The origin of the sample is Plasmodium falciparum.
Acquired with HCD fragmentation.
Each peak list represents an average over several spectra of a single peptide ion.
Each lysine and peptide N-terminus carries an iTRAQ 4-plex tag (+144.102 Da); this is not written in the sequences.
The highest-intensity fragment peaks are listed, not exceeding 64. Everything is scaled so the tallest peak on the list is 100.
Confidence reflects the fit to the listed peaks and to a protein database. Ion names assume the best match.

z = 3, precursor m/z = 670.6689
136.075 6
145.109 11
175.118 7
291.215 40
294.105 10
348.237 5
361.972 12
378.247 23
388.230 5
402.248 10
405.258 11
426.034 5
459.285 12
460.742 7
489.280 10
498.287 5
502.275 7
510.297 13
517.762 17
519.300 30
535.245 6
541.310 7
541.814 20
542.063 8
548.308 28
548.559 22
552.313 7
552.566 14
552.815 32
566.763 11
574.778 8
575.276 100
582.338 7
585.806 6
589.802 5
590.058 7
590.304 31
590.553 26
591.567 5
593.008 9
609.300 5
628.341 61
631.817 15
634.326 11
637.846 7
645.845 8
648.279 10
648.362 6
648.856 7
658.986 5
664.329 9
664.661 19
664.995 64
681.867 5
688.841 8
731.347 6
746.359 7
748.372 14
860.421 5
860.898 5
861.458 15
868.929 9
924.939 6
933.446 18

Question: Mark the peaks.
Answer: [(291.215, "y1"), (405.258, "y2"), (519.300, "y3"), (634.326, "y4"), (748.372, "y5"), (861.458, "y6"), (681.867, "y9^2"), (868.929, "y12^2"), (648.279, "b4"), (460.742, "b5^2"), (517.762, "b6^2"), (575.276, "b7^2"), (631.817, "b8^2"), (688.841, "b9^2"), (746.359, "b10^2"), (388.230, "y2-NH3"), (502.275, "y3-NH3"), (731.347, "y5-NH3"), (566.763, "b7-NH3^2"), (664.661, "p-H2O^3"), (664.995, "p-NH3^3"), (402.248, "int EK"), (145.109, "intact tag")]

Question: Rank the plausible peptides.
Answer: EMNEKNDLNDNNK (prob. 99%)

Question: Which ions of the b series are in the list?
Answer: b4, b5, b6, b7, b8, b9 and b10.